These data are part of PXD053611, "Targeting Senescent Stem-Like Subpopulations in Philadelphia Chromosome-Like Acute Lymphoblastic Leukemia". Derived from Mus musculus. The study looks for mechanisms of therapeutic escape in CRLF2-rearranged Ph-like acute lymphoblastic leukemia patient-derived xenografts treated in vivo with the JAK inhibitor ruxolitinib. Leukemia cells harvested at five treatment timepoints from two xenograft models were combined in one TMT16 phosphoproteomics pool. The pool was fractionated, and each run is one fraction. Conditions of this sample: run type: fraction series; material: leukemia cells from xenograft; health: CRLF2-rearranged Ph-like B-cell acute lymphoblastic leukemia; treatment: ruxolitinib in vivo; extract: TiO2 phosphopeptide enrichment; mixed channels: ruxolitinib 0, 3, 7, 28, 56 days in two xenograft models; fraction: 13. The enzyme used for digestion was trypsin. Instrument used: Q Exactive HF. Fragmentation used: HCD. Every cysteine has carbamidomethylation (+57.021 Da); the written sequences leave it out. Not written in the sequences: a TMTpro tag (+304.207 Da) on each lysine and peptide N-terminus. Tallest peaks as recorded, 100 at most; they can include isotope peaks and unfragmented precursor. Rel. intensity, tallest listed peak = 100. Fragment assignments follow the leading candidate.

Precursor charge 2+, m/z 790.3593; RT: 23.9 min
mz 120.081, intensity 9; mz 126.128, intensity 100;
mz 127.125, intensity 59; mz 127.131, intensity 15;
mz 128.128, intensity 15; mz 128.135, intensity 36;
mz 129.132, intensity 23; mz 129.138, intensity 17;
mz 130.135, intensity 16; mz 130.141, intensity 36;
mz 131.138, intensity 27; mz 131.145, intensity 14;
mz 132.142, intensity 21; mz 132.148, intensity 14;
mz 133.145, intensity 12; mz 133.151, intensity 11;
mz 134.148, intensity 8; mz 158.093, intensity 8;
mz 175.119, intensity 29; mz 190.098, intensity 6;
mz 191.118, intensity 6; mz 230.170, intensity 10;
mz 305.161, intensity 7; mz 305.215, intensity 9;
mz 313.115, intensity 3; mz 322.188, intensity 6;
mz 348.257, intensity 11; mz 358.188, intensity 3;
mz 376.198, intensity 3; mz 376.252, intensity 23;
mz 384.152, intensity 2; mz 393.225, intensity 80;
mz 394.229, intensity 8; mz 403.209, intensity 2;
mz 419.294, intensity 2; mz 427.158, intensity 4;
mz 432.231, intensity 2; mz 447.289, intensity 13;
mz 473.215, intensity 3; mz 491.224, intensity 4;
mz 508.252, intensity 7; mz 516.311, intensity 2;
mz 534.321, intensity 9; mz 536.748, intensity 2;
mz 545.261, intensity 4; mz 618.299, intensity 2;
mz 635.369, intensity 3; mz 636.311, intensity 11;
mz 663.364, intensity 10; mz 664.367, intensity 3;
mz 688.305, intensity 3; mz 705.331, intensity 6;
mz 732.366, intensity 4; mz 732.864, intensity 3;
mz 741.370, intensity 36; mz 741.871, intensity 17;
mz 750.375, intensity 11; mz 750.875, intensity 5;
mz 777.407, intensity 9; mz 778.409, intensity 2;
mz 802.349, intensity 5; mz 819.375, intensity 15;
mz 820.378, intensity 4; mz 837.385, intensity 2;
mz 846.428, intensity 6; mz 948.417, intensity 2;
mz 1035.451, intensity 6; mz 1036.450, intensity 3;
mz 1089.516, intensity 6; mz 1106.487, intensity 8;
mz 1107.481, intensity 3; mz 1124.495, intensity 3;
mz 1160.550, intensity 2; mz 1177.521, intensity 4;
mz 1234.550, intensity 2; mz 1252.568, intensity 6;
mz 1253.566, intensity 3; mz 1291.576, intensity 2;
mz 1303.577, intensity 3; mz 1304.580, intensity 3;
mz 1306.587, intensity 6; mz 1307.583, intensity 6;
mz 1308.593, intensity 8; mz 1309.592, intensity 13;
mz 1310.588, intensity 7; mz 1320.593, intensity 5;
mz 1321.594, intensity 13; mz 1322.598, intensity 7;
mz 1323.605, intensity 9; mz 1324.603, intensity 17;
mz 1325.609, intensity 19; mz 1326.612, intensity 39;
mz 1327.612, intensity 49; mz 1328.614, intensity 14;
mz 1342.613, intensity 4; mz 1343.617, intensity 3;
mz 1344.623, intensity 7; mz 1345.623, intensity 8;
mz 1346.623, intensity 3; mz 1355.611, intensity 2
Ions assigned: 175.119 [y1]; 322.188 [y2]; 393.225 [y3]; 508.252 [y4]; 636.311 [y5]; 376.252 [b1]; 447.289 [b2]; 534.321 [b3]; 663.364 [b4]; 777.407 [b5]; 158.093 [y1-17]; 305.161 [y2-17]; 376.198 [y3-17]; 491.224 [y4-17]; 618.299 [y5-18]; 705.331 [y6-98]; 819.375 [y7-98]; 948.417 [y8-98]; 1035.451 [y9-98]; 1106.487 [y10-98]; 516.311 [b3-18]; 846.428 [b6-98]; 1089.516 [b8-98]; 1160.550 [b9-98]; 348.257 [a1]; 419.294 [a2]; 635.369 [a4]; 741.370 [precursor-98^2]; 120.081 [imm F]; 305.215 [tag ion]; 126.128 [reporter ion]; 127.125 [reporter ion]; 127.131 [reporter ion]; 128.128 [reporter ion]; 128.135 [reporter ion]; 129.132 [reporter ion]; 129.138 [reporter ion]; 130.135 [reporter ion]; 130.141 [reporter ion]; 131.138 [reporter ion]; 131.145 [reporter ion]; 132.142 [reporter ion]; 132.148 [reporter ion]; 133.145 [reporter ion]; 133.151 [reporter ion]; 134.148 [reporter ion]; 394.229 [y3 13C]; 664.367 [b4 13C]; 741.871 [precursor-98^2 13C]; 778.409 [b5 13C]; 820.378 [y7-98 13C]; 1036.450 [y9-98 13C]; 1107.481 [y10-98 13C]
Likeliest peptide: AASENS[+79.9663]QDAFR
ID confidence: near certain, 99%
Formula: C56[13C]7H100N17[15N]2O26P | Calculated monoisotopic mass: 1578.7000 Da | Precursor mass error: +2.6 ppm | Explained intensity: 70% | Backbone bonds with an ion: 10 of 10 | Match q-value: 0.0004 | Source protein: DNA-binding protein Ikaros (Ikzf1, Q03267) | Position in protein: 435-445 | Protein's organism: Mus musculus